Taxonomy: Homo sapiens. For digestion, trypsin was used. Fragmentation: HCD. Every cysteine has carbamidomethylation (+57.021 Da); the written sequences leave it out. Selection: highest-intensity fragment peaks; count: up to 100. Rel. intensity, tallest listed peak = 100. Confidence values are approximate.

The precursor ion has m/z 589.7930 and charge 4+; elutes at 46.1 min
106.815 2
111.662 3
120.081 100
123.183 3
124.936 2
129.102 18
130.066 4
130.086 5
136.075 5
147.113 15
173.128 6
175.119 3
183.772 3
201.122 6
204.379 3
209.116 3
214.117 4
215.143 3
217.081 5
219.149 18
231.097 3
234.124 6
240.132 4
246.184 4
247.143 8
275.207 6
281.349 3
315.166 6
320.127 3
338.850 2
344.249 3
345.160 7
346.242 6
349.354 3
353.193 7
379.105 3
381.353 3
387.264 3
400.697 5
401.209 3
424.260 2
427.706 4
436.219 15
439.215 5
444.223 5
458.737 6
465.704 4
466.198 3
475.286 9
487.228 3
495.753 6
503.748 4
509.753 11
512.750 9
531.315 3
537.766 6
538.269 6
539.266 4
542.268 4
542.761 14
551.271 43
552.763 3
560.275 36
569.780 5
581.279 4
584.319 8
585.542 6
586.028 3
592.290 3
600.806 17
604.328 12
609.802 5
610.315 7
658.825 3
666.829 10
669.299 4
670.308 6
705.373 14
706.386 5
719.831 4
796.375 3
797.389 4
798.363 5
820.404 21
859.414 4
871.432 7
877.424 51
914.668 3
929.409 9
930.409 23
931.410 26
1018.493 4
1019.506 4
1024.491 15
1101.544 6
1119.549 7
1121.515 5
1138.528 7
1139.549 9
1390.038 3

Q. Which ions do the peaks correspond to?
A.
- 120.081: F immonium
- 129.102: y1-H2O
- 130.086: y1-NH3
- 136.075: Y immonium
- 147.113: y1
- 173.128: internal-TV-CO
- 201.122: internal-TV
- 214.117: internal-VN
- 217.081: internal-SE
- 231.097: internal-TE
- 275.207: y2
- 315.166: internal-TVN
- 346.242: y3
- 353.193: y6²⁺
- 400.697: b6²⁺
- 427.706: b7-NH3²⁺
- 436.219: b7²⁺
- 439.215: y8²⁺
- 475.286: y4
- 503.748: y9-H2O²⁺
- 509.753: b8²⁺
- 512.750: y9²⁺
- 551.271: b14³⁺
- 560.275: b9²⁺
- 569.780: y10²⁺
- 584.319: b4
- 585.542: precursor-NH3⁴⁺
- 600.806: b10-H2O²⁺
- 604.328: y5
- 609.802: b10²⁺
- 666.829: b11²⁺
- 705.373: y6
- 820.404: y7
- 859.414: y8-H2O
- 871.432: b7
- 877.424: y8
- 1018.493: b8
- 1024.491: y9
- 1101.544: b9-H2O
- 1119.549: b9
- 1121.515: y10-NH3
- 1138.528: y10

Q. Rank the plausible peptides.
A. (+42.01)-KLYHSEAFTVNFGDTEEAKK
Est. probability: 99%

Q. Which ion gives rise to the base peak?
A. You are looking at F immonium at m/z 120.081, which corresponds to the immonium ion of phenylalanine.

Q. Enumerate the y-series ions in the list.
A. y1, y2, y3, y4, y5, y6, y7, y8, y9 and y10.